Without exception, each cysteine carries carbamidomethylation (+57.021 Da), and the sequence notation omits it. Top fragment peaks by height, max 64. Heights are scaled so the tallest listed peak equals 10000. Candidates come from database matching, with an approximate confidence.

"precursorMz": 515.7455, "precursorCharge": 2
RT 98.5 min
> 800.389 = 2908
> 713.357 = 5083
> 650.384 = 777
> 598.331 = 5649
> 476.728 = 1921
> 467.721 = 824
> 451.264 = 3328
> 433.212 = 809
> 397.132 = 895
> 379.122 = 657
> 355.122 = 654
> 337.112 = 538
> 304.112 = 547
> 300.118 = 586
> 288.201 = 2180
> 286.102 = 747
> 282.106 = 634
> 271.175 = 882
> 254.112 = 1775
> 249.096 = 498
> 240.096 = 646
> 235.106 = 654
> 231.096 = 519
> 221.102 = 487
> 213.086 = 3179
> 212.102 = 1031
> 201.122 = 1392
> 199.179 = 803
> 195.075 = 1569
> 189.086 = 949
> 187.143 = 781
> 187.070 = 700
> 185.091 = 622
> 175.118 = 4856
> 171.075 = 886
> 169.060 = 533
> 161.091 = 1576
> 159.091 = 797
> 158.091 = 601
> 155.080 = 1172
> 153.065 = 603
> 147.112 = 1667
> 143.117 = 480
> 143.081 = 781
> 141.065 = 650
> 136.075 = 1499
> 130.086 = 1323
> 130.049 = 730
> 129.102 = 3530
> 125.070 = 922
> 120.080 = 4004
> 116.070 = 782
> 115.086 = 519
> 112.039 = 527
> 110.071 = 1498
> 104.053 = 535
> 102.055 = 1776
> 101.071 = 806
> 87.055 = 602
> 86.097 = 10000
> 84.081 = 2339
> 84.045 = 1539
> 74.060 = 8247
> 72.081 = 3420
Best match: [Acetyl]-STSDFYLR (0.99)
Modifications: acetylation on the N-terminus | Precursor mass error: -0.3 ppm | Intensity explained: 58% | Cleavages seen: 7 of 7 | Source protein: Protein mago nashi homolog (MAGOHB, A0A671V1K4) | Position in protein: 2-9 | Organism: Sparus aurata
Interpreted peaks:
immonium T 74.06
immonium L/I 86.10
a1 102.06
immonium F 120.08
b1 130.05
immonium Y 136.08
y1-NH3 158.09
int. TS-CO 161.09
int. TS-H2O 171.08
y1 175.12
int. TS 189.09
b2-H2O 213.09
b2 231.10
y2-NH3 271.18
int. TSD-H2O 286.10
y2 288.20
b3-H2O 300.12
int. TSD 304.11
y3 451.26
y4 598.33
y5 713.36
y6 800.39

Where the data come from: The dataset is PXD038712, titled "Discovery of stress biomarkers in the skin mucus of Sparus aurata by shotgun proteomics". Material from Sparus aurata was analysed. Recorded for this sample: material: skin mucus; treatment: repeated net-handling. Enzymatic digestion was performed using trypsin. The mass spectrometer was Q Exactive.